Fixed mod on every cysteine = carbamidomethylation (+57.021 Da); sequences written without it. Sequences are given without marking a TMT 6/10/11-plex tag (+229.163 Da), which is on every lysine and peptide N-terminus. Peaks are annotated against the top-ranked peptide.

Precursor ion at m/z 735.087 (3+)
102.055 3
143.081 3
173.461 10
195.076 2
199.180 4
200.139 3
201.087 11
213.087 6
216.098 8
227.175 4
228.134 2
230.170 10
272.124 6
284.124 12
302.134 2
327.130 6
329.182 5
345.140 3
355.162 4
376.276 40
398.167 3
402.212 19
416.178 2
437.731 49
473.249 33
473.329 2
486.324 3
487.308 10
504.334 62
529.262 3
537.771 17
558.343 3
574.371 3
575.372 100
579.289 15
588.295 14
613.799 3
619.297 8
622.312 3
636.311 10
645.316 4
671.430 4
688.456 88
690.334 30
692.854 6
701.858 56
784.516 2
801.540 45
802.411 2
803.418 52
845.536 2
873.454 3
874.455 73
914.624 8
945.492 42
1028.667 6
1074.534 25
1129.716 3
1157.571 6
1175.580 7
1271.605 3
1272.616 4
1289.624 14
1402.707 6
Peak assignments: 376.276 [y1]; 504.334 [y2]; 575.372 [y3]; 688.456 [y4]; 801.540 [y5]; 914.624 [y6]; 1028.667 [y7]; 1129.716 [y8]; 619.297 [b3]; 690.334 [b4]; 803.418 [b5]; 874.455 [b6]; 945.492 [b7]; 1074.534 [b8]; 1175.580 [b9]; 1289.624 [b10]; 1402.707 [b11]; 486.324 [y2-18]; 487.308 [y2-17]; 558.343 [y3-17]; 671.430 [y4-17]; 784.516 [y5-17]; 1157.571 [b9-18]; 1271.605 [b10-18]; 143.081 [int. AA]; 199.180 [int. LL-28]; 200.139 [int. NL-28]; 201.087 [int. EA]; 216.098 [int. TN]; 227.175 [int. LL]; 228.134 [int. NL]; 272.124 [int. AAE]; 284.124 [int. AET-18]; 302.134 [int. AET]; 327.130 [int. ETN-18]; 329.182 [int. TNL]; 345.140 [int. ETN]; 416.178 [int. AETN]; 102.055 [Imm-E]; 230.170 [tag ion]; 1272.616 [b10-18 13C]
Peptide: EMEALAAETNLLLAQK
ID confidence: 0.99
Mods: only the fixed ones
Formula: C91[13C]8H169N21[15N]2O30S
Intensity explained: 73%
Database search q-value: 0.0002
Protein's organism: Homo sapiens

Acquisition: The sample under study is from Homo sapiens. The sample: material: sperm from semen; clinical group: normal. Peptides were generated by digestion with trypsin. Fragment spectra were generated by HCD and measured on Orbitrap Fusion.